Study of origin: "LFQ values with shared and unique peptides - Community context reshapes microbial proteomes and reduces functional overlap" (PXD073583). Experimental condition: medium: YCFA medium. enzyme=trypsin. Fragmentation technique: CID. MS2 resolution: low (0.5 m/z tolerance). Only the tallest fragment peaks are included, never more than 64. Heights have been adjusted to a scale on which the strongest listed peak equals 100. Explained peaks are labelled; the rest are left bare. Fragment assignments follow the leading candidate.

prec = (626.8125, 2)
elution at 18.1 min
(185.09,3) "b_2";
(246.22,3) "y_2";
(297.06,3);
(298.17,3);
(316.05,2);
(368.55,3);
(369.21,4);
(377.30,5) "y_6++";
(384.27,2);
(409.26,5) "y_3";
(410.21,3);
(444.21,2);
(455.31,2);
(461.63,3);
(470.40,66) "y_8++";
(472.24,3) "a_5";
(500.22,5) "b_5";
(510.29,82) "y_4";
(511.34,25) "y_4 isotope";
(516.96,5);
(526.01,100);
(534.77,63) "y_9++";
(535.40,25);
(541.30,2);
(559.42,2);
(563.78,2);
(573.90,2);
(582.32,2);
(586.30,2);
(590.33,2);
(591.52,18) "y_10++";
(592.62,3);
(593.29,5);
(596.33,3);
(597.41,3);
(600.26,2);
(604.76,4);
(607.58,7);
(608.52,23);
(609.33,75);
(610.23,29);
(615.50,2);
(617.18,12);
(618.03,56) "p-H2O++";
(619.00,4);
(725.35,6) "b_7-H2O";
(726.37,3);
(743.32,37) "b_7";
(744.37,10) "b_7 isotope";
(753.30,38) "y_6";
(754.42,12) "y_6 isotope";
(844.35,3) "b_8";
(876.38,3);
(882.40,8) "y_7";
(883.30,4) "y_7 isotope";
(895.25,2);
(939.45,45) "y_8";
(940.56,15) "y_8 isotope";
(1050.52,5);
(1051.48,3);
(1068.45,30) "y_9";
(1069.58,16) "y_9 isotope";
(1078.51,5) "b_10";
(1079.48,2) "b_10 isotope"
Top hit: AIEGEKDTYAR
Estimated probability: 99%
Modifications: none
Formula: C53H85N15O20
Precursor mass error: +0.7 ppm
Backbone bonds with an ion: 9 of 10
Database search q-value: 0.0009
Taxon: Butyrivibrio fibrisolvens